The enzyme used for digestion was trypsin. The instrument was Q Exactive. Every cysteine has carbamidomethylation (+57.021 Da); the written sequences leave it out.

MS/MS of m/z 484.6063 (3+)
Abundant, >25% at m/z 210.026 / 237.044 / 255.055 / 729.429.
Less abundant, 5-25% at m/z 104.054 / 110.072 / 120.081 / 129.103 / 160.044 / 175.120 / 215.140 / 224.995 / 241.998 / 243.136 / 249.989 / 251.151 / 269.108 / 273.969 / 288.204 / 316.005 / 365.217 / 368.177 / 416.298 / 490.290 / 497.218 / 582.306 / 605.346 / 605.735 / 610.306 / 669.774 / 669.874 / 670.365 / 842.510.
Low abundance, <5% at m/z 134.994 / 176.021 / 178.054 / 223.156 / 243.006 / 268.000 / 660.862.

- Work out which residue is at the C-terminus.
  Arginine (R).

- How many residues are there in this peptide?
  Residue count: 12.

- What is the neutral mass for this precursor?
  1450.797 Da, the result of (m/z minus 1.00728) times 3.

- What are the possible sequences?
  IEVMHIPTDKIR
Chance of being right: 99%
Not ruled out: none close

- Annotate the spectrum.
  175.120 -> y1 +R, 288.204 -> y2 +I, 416.298 -> y3 +K, 729.429 -> y6 +PTD, 365.217 -> y6^2+, 842.510 -> y7 +I, 490.290 -> y8^2+ +H, 605.346 -> y10^2+ +VM, 669.874 -> y11^2+ +E, 243.136 -> b2 +IE, 610.306 -> b5 +VMH, 660.862 -> y11-18^2+, 215.140 -> a2, 582.306 -> a5, 223.156 -> internal HI-28, 251.151 -> internal HI, 269.108 -> internal MH, 368.177 -> internal VMH, 497.218 -> internal EVMH, 104.054 -> immonium M, 110.072 -> immonium H